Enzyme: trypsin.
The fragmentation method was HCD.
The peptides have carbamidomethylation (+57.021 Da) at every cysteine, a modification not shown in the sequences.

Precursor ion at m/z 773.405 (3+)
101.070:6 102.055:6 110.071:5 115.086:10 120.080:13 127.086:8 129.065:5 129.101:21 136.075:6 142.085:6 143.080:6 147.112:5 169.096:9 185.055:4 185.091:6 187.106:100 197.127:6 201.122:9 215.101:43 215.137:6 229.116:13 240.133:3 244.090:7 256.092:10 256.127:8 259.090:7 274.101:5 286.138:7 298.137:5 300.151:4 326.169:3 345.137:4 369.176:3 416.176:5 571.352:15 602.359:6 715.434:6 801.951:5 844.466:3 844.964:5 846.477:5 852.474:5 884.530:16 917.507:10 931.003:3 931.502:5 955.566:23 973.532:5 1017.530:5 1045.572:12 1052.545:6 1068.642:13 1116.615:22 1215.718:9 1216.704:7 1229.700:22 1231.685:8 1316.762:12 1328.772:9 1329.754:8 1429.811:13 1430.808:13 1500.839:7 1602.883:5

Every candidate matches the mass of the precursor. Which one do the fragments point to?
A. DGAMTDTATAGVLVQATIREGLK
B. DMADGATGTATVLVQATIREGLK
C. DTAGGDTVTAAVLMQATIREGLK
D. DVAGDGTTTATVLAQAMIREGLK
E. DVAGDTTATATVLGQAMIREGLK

Option D.

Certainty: 99%
Interpreted peaks: 147.112: y1, 602.359: y5, 715.434: y6, 846.477: y7, 917.507: y8, 1045.572: y9, 1116.615: y10, 1229.700: y11, 1328.772: y12, 1429.811: y13, 1500.839: y14, 931.003: y18++, 1052.545: y21++, 215.101: b2, 286.138: b3, 129.101: y1-H2O, 187.106: a2, 129.065: AG internal, 201.122: TV internal, 244.090: AGD internal, 256.092: DGT-H2O internal, 274.101: DGT internal, 300.151: EGL internal, 101.070: immonium Q, 102.055: immonium E, 931.502: y18++ M+1, 1430.808: y13 M+1